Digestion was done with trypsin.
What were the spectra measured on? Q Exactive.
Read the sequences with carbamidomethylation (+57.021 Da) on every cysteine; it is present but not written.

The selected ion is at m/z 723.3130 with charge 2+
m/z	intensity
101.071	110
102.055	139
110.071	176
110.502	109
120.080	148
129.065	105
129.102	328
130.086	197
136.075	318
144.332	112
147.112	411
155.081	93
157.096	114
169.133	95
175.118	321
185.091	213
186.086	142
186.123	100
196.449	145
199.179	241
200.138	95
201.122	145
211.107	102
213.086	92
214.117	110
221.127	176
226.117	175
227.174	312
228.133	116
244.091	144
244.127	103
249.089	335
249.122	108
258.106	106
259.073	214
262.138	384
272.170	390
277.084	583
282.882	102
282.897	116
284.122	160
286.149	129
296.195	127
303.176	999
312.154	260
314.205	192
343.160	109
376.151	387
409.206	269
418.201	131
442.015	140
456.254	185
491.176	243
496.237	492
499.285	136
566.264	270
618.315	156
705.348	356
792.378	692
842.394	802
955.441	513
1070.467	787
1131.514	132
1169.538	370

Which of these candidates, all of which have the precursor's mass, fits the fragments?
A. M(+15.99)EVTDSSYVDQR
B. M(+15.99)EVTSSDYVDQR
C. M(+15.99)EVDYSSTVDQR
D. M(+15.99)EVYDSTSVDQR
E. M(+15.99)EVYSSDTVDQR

Option C. Matched b and y ions per candidate: 7 for A, 7 for B, 12 for C, 9 for D and 8 for E.

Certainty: near certain
Peak identities:
y1 175.118
y2 303.176
y3 418.201
y5 618.315
y6 705.348
y7 792.378
y8 955.441
y9 1070.467
y10 1169.538
b2 277.084
b3 376.151
b4 491.176
y2-NH3 286.149
b2-CH4SO 213.086
b2-H2O 259.073
b3-CH4SO 312.154
a2 249.089
int TV 201.122
int DQ 244.091
int VDQ 343.160
imm. Q 101.071
imm. E 102.055
imm. Y 136.075